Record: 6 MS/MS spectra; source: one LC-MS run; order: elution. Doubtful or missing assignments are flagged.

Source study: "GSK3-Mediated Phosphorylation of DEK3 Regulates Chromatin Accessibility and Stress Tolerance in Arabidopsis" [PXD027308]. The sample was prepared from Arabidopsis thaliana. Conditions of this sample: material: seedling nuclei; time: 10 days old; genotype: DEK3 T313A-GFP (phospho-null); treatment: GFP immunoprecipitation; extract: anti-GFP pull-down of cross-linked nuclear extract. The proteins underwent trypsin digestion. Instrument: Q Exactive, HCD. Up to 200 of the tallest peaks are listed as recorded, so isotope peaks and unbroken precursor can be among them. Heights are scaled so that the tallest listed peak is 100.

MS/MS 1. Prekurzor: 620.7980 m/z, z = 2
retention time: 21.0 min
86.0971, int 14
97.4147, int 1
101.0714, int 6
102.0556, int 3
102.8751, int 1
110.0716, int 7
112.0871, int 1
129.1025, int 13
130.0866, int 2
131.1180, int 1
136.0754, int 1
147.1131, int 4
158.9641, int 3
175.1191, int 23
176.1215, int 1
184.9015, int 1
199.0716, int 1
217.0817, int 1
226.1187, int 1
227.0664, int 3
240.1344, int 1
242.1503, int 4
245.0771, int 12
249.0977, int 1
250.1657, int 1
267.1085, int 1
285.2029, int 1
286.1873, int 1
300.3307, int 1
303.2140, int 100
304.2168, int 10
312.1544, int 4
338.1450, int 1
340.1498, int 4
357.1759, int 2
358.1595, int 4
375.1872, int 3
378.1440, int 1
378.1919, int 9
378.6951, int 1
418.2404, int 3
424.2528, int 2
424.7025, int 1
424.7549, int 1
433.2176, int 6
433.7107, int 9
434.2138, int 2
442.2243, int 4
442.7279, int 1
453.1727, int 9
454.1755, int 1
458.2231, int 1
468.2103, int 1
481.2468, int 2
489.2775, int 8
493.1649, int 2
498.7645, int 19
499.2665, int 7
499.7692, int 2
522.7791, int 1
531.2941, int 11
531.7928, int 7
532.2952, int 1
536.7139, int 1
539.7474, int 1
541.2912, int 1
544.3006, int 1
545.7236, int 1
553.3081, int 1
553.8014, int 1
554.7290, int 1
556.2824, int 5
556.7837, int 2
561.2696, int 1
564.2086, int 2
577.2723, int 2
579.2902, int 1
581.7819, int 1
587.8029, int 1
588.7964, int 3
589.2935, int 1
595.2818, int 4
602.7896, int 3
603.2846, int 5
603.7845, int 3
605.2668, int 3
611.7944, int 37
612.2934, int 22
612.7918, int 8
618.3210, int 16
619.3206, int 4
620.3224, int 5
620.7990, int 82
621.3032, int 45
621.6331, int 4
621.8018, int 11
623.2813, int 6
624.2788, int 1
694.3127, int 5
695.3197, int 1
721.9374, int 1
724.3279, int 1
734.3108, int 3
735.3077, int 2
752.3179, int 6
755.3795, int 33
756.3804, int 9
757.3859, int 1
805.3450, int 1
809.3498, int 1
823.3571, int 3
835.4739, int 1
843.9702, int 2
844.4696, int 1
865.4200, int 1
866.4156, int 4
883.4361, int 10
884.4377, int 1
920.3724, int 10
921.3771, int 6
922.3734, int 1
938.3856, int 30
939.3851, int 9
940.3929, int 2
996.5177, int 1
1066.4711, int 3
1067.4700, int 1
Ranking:
* VRVSDDEDRK with a sodium ion in place of a proton (+21.982 Da); the site is not settled (40%)
Peak identities: {"303.21": "y2", "620.80": "prec^2", "621.30": "prec^2+i", "611.79": "prec-H2O^2", "938.39": "b8", "612.29": "prec-H2O^2+i", "129.10": "y1-H2O", "621.80": "prec^2+2i", "920.37": "b8-H2O", "304.22": "y2+i", "939.39": "b8+i", "612.79": "prec-H2O^2+2i", "921.38": "b8-H2O+i", "694.31": "b6", "147.11": "y1", "823.36": "b7", "418.24": "y3", "102.06": "immonium E", "130.09": "y1-NH3", "940.39": "b8+2i", "922.37": "b8-H2O+2i", "286.19": "y2-NH3", "805.35": "b7-H2O", "695.32": "b6+i", "579.29": "b5", "112.09": "immonium R-NH3", "285.20": "y2-H2O"}

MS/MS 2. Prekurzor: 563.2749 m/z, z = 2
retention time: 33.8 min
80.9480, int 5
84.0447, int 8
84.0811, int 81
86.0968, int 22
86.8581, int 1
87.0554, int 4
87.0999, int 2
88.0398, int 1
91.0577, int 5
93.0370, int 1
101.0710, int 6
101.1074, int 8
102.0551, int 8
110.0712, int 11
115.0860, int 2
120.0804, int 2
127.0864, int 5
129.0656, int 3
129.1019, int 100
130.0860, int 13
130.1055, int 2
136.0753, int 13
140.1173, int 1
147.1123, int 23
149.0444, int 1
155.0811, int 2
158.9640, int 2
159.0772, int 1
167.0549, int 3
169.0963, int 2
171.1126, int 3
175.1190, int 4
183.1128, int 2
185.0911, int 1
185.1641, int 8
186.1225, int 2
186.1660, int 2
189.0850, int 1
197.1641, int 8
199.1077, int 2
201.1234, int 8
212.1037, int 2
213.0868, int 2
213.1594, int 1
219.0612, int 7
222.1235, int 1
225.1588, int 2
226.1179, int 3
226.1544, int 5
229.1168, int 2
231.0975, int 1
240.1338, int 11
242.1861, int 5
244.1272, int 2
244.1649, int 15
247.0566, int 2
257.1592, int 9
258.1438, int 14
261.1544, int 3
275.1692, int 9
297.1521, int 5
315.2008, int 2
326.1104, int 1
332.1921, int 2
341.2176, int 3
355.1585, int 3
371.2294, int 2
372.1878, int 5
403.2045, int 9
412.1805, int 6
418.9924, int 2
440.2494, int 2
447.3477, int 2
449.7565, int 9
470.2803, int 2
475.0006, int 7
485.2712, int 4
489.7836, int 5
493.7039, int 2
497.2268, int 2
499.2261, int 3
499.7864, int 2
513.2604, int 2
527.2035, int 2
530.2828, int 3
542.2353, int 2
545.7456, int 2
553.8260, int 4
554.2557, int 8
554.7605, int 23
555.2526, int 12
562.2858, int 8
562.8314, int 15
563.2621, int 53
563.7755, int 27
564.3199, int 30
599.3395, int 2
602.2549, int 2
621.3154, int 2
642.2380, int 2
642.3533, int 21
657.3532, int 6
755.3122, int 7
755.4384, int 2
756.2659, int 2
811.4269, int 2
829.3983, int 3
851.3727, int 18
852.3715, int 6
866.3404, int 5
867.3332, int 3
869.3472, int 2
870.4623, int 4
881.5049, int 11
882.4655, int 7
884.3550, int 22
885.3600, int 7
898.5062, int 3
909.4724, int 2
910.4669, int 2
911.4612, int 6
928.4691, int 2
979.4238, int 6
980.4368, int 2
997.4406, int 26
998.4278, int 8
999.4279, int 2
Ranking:
* KLEIDDDQK + a sodium ion in place of a proton (+21.982 Da) (site open) (90%)
Peak identities: {"129.10": "y1-H2O", "84.08": "immonium K-NH3", "997.44": "y8", "554.76": "prec-NH3^2", "147.11": "y1", "884.36": "y7", "86.10": "immonium L/I", "851.37": "b7", "258.14": "y2-NH3", "130.09": "y1-NH3", "257.16": "y2-H2O", "275.17": "y2", "554.26": "prec-H2O^2", "102.06": "immonium E", "84.04": "immonium E-H2O", "101.11": "a1", "755.31": "y6", "885.36": "y7+i", "412.18": "y3", "101.07": "immonium Q", "852.37": "b7+i", "979.42": "b8", "242.19": "b2", "866.34": "y7-H2O", "867.33": "y7-NH3", "499.23": "y8^2", "130.11": "y1-H2O+i", "642.24": "y5", "225.16": "b2-NH3", "527.20": "y4", "599.34": "b5", "371.23": "b3", "87.10": "immonium L/I+i", "88.04": "immonium D"}

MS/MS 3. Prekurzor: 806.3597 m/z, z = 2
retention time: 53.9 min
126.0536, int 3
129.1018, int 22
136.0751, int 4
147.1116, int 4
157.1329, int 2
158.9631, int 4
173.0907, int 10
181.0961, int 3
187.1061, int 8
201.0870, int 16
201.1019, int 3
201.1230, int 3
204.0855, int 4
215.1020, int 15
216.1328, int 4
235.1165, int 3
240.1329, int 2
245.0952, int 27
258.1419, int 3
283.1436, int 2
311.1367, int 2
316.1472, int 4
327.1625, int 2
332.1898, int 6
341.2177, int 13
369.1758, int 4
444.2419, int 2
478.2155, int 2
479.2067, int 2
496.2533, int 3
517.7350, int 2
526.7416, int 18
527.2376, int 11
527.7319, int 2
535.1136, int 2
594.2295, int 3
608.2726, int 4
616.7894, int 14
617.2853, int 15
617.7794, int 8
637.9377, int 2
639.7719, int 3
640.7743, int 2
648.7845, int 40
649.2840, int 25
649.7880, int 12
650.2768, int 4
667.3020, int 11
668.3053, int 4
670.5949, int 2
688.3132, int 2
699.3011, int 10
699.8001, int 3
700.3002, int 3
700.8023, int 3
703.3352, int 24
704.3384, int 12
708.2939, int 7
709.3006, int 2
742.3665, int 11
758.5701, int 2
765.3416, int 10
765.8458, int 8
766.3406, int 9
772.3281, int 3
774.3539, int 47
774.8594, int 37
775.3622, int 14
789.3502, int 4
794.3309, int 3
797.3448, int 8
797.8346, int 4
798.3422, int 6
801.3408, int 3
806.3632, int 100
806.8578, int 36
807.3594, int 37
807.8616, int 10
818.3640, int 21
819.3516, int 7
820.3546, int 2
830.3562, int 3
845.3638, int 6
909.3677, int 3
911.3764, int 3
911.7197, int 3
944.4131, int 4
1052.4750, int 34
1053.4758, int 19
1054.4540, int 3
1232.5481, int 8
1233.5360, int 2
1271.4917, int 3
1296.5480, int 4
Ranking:
* DVTPM[+15.9949]PHN[+0.9840]GC[+45.9877]RPPK (85%)
Peak identities: {"774.35": "prec-CH4SO^2", "648.78": "y11^2", "774.86": "prec-CH4SO^2+i", "1052.48": "y9", "649.28": "y11^2+i", "703.34": "y6", "129.10": "y1-H2O", "818.36": "y7", "1053.48": "y9+i", "526.74": "y9^2", "215.10": "b2", "775.36": "prec-CH4SO^2+2i", "341.22": "y3", "704.34": "y6+i", "649.79": "y11^2+2i", "699.30": "y12^2", "797.34": "prec-H2O^2", "187.11": "a2", "798.34": "prec-NH3^2+i", "316.15": "b3", "1296.55": "y11", "147.11": "y1", "797.83": "prec-NH3^2", "909.37": "b8", "700.30": "y12^2+2i", "1271.49": "b11", "594.23": "int(PM[+15.9949]PHN[+0.9840])", "699.80": "y12^2+i", "801.34": "y7-NH3", "700.80": "y12^2+3i", "479.21": "int(PM[+15.9949]PH)", "478.22": "y8^2"}

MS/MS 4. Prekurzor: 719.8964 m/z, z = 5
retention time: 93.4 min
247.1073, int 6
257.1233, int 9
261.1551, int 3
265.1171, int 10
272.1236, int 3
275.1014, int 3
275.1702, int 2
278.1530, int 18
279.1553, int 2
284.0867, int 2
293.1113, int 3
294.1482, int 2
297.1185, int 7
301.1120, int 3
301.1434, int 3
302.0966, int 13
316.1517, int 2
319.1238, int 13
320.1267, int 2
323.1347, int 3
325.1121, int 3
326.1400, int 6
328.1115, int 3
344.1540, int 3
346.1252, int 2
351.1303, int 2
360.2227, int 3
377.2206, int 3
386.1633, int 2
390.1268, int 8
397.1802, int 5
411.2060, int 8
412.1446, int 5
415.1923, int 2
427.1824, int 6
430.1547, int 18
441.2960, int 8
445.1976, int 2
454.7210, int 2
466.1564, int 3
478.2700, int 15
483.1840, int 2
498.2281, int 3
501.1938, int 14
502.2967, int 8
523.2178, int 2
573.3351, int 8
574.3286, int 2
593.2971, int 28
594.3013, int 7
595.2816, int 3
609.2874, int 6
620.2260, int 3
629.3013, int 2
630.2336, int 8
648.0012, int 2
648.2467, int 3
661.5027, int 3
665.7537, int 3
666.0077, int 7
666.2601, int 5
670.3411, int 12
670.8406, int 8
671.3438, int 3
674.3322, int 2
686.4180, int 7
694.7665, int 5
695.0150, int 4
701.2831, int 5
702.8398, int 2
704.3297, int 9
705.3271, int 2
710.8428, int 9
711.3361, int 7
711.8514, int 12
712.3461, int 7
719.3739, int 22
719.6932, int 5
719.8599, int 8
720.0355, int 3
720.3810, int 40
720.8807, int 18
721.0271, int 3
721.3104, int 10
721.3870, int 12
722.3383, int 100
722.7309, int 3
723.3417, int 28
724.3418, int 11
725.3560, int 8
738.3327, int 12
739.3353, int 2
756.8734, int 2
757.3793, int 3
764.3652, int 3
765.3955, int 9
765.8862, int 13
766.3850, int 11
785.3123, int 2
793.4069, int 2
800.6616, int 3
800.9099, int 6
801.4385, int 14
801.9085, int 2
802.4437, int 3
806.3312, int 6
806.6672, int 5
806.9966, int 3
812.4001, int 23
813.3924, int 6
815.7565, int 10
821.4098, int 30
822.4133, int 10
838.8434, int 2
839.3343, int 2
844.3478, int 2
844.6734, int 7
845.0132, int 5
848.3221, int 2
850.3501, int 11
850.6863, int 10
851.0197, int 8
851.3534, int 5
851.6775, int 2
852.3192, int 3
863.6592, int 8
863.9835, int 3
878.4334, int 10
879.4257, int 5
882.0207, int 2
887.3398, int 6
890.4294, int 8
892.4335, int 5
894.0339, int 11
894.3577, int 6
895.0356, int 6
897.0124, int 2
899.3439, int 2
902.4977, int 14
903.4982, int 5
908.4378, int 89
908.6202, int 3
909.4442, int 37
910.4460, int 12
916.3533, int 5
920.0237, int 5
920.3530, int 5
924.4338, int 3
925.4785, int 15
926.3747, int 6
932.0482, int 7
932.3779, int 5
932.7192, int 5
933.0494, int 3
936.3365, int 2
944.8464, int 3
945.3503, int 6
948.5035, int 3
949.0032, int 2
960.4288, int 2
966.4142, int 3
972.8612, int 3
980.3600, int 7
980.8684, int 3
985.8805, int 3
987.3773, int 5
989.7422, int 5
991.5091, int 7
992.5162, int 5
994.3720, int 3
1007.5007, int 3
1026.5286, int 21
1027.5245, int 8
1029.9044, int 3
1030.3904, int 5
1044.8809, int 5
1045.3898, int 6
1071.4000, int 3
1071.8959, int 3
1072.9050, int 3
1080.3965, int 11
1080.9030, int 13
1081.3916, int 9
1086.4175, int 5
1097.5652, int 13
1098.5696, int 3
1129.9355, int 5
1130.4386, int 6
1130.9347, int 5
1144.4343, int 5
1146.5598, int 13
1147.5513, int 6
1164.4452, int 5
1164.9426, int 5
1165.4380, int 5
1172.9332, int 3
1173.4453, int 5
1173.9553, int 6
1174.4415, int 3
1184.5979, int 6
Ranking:
* DEGQAEATNMDEDADGKKEQTDDGVSVEDTVMK + a calcium ion in place of two protons (+37.947 Da) (site open) (90%)
Peak identities: {"722.34": "y6", "908.44": "y8", "909.44": "y8+i", "821.41": "y7", "593.30": "y5", "723.34": "y6+i", "430.15": "b4", "278.15": "y2", "478.27": "y4", "501.19": "b5", "302.10": "b3", "910.45": "y8+2i", "894.03": "y24^3", "850.35": "y23^3", "724.34": "y6+2i", "822.41": "y7+i", "850.69": "y23^3+i", "257.12": "int(GQA)", "704.33": "y6-H2O", "411.21": "y7^2", "630.23": "b6", "851.02": "y23^3+2i", "890.43": "y8-H2O", "863.66": "b24^3", "932.05": "y25^3", "594.30": "y5+i", "701.28": "b7", "412.14": "b4-H2O", "1030.39": "b10-NH3", "932.72": "y25^3+2i", "932.38": "y25^3+i", "851.35": "y23^3+3i", "916.35": "b9", "377.22": "y3", "272.12": "int(AEA)", "933.05": "y25^3+3i", "328.11": "int(EDT-H2O)", "1007.50": "y9", "284.09": "b3-H2O", "483.18": "b5-H2O", "899.34": "b9-NH3", "346.13": "int(EDT)", "705.33": "y6-H2O+i", "454.72": "y8^2", "316.15": "int(SVE)", "386.16": "int(EGQA)", "279.16": "y2+i"}

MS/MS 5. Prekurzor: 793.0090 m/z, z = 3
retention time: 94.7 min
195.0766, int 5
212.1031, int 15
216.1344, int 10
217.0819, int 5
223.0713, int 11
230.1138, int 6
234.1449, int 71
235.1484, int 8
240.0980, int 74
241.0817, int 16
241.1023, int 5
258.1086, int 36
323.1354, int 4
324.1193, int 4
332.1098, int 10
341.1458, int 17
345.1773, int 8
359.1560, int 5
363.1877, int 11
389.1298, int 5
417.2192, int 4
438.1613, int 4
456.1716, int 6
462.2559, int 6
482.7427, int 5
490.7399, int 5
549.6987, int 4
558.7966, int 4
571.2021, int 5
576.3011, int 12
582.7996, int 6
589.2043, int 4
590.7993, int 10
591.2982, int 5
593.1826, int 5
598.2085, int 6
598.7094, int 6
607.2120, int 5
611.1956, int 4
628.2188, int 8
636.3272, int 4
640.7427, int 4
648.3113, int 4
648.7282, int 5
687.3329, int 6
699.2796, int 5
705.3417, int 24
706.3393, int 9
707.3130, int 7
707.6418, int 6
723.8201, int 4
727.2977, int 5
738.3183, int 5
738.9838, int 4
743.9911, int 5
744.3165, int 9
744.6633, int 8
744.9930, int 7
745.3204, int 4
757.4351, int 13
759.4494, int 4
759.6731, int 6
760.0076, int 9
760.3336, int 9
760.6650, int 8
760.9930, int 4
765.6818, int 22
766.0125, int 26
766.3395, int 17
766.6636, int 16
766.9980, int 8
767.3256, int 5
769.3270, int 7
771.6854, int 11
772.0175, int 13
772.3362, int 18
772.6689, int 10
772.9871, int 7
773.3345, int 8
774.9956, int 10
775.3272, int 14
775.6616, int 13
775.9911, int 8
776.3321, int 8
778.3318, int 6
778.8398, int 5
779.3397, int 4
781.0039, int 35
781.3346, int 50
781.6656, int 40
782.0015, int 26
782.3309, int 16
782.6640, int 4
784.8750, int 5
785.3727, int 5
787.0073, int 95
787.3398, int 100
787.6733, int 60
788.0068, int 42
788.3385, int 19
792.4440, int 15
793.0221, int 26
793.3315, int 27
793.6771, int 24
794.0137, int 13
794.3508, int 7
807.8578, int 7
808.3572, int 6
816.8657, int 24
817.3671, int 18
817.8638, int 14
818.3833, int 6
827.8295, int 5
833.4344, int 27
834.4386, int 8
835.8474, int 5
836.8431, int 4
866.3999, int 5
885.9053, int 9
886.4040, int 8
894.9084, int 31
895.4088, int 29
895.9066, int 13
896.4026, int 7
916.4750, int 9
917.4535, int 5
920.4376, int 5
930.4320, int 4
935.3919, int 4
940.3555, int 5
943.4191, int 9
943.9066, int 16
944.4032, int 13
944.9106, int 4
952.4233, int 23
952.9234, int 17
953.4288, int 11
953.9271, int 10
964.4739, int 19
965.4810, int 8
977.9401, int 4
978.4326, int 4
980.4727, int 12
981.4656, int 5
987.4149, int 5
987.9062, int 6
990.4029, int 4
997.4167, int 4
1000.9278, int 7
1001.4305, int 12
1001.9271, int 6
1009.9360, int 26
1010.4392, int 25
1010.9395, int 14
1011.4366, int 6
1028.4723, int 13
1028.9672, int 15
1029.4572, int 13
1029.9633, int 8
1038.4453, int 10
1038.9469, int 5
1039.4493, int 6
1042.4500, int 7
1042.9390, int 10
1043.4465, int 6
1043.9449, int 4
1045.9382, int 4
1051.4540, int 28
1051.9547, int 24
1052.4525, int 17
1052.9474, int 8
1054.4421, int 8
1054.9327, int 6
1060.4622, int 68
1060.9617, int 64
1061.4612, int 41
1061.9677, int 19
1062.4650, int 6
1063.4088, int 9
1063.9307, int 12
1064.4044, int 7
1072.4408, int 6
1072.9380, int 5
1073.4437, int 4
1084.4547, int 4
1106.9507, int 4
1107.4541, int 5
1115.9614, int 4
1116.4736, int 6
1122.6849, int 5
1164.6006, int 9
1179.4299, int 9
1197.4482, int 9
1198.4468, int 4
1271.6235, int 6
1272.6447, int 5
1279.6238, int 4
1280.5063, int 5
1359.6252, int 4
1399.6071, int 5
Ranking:
* EQTDDGVSVEDTVMKENVESK with a potassium ion in place of a proton (+37.956 Da) (unlocalised) (90%)
Peak identities: {"787.34": "prec-H2O^3+i", "787.01": "prec-H2O^3", "240.10": "b2-H2O", "234.14": "y2", "1060.46": "y19^2", "1060.96": "y19^2+i", "787.67": "prec-H2O^3+2i", "788.01": "prec-H2O^3+3i", "1061.46": "y19^2+2i", "258.11": "b2", "894.91": "y16^2", "895.41": "y16^2+i", "1051.45": "y19-H2O^2", "833.43": "y7", "1009.94": "y18^2", "1010.44": "y18^2+i", "1051.95": "y19-H2O^2+i", "816.87": "y14^2", "705.34": "y6", "952.42": "y17^2", "1061.97": "y19^2+3i", "964.47": "y8", "817.37": "y14^2+i", "952.92": "y17^2+i", "341.15": "b3-H2O", "1052.45": "y19-H2O^2+2i", "241.08": "b2-NH3", "943.91": "y17-NH3^2", "1010.94": "y18^2+2i", "817.86": "y14^2+2i", "944.40": "y17-NH3^2+i", "895.91": "y16^2+2i", "1001.43": "y18-NH3^2", "1063.93": "b19-NH3^2", "576.30": "y5", "953.43": "y17^2+2i", "363.19": "y3", "216.13": "y2-H2O", "953.93": "y17^2+3i", "332.11": "int(TDD)", "885.91": "y16-H2O^2", "1164.60": "y10", "943.42": "y17-H2O^2", "706.34": "y6+i", "628.22": "b6-H2O", "886.40": "y16-H2O^2+i", "834.44": "y7+i", "345.18": "y3-H2O", "1052.95": "y19-H2O^2+3i", "965.48": "y8+i", "235.15": "y2+i", "807.86": "y14-H2O^2", "1000.93": "y18-H2O^2", "896.40": "y16^2+3i", "707.31": "y19^3", "456.17": "b4-H2O", "687.33": "y6-H2O", "1072.44": "b19^2", "582.80": "y10^2", "462.26": "y4", "1011.44": "y18^2+3i", "707.64": "y19^3+i", "1001.93": "y18-NH3^2+i", "230.11": "a2", "808.36": "y14-H2O^2+i", "1072.94": "b19^2+i", "482.74": "y8^2", "389.13": "int(TDDG)", "241.10": "b2-H2O+i", "827.83": "b15-H2O^2", "866.40": "y15^2", "1107.45": "b20-H2O^2+i", "571.20": "b5-H2O", "359.16": "b3", "217.08": "int(TD)", "589.20": "b5", "1106.95": "b20-H2O^2", "1073.44": "b19^2+2i", "417.22": "y7^2", "944.91": "y17-NH3^2+2i", "1279.62": "y11", "723.82": "y12^2", "1115.96": "b20^2"}

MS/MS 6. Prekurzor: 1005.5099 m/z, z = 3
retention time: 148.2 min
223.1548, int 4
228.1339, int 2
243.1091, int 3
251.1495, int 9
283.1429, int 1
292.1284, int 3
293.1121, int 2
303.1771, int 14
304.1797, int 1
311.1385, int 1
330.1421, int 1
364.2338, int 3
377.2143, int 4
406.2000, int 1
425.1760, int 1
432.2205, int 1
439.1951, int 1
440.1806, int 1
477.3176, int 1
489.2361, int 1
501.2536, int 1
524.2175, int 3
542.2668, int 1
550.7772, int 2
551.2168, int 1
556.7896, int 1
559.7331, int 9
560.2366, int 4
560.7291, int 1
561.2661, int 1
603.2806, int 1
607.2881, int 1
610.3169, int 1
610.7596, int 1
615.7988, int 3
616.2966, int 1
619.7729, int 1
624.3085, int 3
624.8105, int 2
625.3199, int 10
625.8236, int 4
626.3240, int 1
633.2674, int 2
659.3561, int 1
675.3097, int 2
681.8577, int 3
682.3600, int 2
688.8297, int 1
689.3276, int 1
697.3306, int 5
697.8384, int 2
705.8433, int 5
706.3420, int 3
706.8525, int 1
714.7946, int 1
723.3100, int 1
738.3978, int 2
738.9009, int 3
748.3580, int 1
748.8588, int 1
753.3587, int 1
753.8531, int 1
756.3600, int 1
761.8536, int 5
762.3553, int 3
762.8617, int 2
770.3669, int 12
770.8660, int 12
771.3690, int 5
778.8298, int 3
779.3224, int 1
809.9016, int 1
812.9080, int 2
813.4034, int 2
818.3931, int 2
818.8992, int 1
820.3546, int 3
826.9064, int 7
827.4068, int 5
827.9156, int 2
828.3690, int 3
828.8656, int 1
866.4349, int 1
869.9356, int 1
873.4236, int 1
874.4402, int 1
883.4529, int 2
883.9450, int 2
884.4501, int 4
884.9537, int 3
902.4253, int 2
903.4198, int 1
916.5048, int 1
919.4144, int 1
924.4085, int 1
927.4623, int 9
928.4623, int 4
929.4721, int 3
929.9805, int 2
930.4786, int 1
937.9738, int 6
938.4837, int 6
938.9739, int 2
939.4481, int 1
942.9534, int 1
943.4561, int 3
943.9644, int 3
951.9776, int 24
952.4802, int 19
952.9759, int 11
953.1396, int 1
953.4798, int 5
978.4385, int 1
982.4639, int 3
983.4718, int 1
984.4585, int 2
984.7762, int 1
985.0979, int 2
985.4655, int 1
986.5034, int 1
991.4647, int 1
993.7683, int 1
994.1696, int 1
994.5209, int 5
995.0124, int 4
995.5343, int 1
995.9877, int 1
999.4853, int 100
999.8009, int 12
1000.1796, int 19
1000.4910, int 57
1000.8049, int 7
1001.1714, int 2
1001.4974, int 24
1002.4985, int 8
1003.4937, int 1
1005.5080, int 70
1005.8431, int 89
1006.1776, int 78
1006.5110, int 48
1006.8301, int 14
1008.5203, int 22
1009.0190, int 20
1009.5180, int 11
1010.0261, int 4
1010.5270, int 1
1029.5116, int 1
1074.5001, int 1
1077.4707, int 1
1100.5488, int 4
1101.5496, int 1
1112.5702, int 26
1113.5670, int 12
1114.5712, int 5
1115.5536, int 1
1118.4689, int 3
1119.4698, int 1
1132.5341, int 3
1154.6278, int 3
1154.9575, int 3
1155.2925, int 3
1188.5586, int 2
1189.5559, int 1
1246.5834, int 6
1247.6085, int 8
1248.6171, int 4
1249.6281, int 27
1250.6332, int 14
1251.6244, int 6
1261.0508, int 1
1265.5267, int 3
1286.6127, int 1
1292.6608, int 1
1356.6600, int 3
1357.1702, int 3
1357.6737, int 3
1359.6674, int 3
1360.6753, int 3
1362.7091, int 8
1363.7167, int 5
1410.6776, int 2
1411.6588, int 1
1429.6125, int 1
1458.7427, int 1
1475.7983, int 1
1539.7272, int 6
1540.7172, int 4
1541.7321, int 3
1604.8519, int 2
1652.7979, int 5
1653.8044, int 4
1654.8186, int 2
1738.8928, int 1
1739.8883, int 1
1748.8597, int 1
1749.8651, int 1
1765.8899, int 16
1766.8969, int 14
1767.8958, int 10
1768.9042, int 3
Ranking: unassigned